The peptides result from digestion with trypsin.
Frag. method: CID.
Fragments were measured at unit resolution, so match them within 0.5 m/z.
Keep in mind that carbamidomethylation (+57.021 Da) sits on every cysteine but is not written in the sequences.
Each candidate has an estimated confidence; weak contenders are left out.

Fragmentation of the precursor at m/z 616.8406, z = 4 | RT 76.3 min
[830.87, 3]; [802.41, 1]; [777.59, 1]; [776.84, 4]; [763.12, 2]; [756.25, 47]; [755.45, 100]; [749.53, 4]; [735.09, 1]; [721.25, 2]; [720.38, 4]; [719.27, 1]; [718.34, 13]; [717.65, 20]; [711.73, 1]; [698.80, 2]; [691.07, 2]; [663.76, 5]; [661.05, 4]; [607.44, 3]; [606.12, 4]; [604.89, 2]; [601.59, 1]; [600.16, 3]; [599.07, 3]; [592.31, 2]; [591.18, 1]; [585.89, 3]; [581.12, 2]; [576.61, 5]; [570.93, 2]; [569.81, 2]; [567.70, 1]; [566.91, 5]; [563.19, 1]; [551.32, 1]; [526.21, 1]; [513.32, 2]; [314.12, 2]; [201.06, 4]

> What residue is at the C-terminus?
K = lysine.

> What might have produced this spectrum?
1. SILGLSHGFLLGHLQSLGQDFPK (99%)

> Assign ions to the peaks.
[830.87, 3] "b16 2+"; [802.41, 1] "?"; [777.59, 1] "?"; [776.84, 4] "y14 2+"; [763.12, 2] "?"; [756.25, 47] "?"; [755.45, 100] "y21 3+"; [749.53, 4] "?"; [735.09, 1] "?"; [721.25, 2] "?"; [720.38, 4] "y13 2+"; [719.27, 1] "?"; [718.34, 13] "?"; [717.65, 20] "y20 3+"; [711.73, 1] "?"; [698.80, 2] "?"; [691.07, 2] "?"; [663.76, 5] "y12 2+"; [661.05, 4] "?"; [607.44, 3] "?"; [606.12, 4] "?"; [604.89, 2] "?"; [601.59, 1] "?"; [600.16, 3] "?"; [599.07, 3] "?"; [592.31, 2] "?"; [591.18, 1] "?"; [585.89, 3] "?"; [581.12, 2] "?"; [576.61, 5] "?"; [570.93, 2] "?"; [569.81, 2] "?"; [567.70, 1] "?"; [566.91, 5] "y10 2+"; [563.19, 1] "?"; [551.32, 1] "?"; [526.21, 1] "?"; [513.32, 2] "b10 2+"; [314.12, 2] "?"; [201.06, 4] "b2"